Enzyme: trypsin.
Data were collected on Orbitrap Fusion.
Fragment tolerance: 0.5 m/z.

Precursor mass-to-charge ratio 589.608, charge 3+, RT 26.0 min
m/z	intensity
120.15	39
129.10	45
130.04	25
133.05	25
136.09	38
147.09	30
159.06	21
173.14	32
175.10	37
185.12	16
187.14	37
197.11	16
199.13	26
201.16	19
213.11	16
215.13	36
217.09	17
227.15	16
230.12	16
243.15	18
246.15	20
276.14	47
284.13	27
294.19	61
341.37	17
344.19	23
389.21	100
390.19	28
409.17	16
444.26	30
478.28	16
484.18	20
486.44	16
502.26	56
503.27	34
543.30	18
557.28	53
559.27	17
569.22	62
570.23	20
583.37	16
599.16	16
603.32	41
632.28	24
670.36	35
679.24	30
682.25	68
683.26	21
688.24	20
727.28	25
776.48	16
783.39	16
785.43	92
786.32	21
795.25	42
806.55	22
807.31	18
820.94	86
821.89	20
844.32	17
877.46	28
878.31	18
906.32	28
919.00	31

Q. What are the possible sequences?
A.
- C[+57.0215]PDKDVEQLIC[+57.0215]DFK 95%

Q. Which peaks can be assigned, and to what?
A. 147.09 = y1, 294.19 = y2, 409.17 = y3, 569.22 = y4, 682.25 = y5, 795.25 = y6, 844.32 = b7, 543.30 = b9²⁺, 129.10 = y1-H2O, 276.14 = y2-H2O, 484.18 = b4-NH3, 599.16 = b5-NH3, 133.05 = a1, 230.12 = a2, 120.15 = immonium F, 570.23 = y4 iso1, 683.26 = y5 iso1

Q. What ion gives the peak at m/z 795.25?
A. Ion y6 is the peak at m/z 795.25: the last 6 residues (LICDFK), charge 1+.

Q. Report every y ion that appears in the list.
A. y1, y2, y3, y4, y5 and y6.

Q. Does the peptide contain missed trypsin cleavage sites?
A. Number missed: 1, directly after K4.